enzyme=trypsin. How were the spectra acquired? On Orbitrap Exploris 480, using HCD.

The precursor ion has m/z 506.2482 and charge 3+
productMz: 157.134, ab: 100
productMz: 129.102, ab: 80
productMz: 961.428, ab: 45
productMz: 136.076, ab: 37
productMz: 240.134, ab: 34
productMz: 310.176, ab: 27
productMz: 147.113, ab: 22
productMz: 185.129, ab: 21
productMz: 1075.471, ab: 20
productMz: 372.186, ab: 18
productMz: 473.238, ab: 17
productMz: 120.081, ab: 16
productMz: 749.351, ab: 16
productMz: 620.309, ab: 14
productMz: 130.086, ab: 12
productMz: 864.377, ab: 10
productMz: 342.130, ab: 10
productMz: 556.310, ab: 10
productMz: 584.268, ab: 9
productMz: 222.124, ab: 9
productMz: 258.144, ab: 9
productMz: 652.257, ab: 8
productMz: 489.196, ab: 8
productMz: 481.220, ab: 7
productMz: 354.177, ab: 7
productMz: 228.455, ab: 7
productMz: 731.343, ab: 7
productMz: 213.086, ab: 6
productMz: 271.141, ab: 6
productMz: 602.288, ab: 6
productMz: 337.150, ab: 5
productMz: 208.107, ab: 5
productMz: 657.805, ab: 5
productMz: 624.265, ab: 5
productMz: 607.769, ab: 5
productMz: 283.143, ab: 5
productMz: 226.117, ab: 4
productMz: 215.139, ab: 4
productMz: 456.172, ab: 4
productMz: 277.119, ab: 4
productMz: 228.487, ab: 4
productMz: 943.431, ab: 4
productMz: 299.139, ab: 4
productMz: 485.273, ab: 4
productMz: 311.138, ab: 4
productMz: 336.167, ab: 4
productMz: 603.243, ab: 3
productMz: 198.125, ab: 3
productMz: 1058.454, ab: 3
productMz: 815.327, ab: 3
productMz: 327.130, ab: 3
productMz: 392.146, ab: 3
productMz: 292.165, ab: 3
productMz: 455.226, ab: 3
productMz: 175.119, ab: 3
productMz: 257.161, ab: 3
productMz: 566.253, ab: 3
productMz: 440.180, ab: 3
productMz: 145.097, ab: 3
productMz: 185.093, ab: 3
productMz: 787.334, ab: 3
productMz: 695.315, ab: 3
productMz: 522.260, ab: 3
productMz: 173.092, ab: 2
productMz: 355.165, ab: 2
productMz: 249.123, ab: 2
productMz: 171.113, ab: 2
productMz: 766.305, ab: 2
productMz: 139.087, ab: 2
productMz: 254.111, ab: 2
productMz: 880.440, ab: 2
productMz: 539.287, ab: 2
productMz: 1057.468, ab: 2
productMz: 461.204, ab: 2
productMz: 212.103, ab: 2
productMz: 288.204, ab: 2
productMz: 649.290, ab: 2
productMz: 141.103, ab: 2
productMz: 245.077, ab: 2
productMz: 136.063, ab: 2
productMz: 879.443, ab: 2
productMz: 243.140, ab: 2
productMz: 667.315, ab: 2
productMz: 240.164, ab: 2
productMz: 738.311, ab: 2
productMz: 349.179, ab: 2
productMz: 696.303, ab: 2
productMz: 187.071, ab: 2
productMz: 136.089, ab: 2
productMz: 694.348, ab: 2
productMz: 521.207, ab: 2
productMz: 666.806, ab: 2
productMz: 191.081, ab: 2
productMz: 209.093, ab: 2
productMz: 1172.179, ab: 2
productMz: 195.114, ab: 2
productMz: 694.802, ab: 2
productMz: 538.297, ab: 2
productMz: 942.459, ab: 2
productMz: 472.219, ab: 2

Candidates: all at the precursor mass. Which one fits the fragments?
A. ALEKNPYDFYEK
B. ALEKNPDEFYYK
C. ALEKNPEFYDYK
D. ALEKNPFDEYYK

B.

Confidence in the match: almost certain
Fragment ions:
| m/z | ion |
|---|---|
| 120.081 | immonium F |
| 129.102 | y1-H2O |
| 130.086 | y1-NH3 |
| 136.076 | immonium Y |
| 147.113 | y1 |
| 157.134 | a2 |
| 185.093 | int(PD-CO) |
| 185.129 | b2 |
| 212.103 | int(NP) |
| 213.086 | int(PD) |
| 240.134 | int(EK-H2O) |
| 245.077 | int(DE) |
| 249.123 | int(EF-CO) |
| 258.144 | int(EK) |
| 277.119 | int(EF) |
| 283.143 | int(FY-CO) |
| 292.165 | y2-H2O |
| 310.176 | y2 |
| 311.138 | int(FY) |
| 327.130 | int(NPD) |
| 342.130 | int(PDE) |
| 354.177 | int(EKN-H2O) |
| 372.186 | int(EKN) |
| 392.146 | int(DEF) |
| 440.180 | int(EFY) |
| 455.226 | y3-H2O |
| 456.172 | int(NPDE) |
| 472.219 | y7-H2O(2+) |
| 473.238 | y3 |
| 481.220 | y7(2+) |
| 485.273 | int(LEKN) |
| 489.196 | int(PDEF) |
| 538.297 | b5-H2O |
| 539.287 | b5-NH3 |
| 556.310 | b5 |
| 602.288 | y9(2+) |
| 603.243 | int(EFYY) |
| 620.309 | y4 |
| 652.257 | int(PDEFY) |
| 657.805 | y10-H2O(2+) |
| 666.806 | y10(2+) |
| 731.343 | y5-H2O |
| 749.351 | y5 |
| 815.327 | int(PDEFYY) |
| 864.377 | y6 |
| 961.428 | y7 |
| 1057.468 | y8-H2O |
| 1058.454 | y8-NH3 |
| 1075.471 | y8 |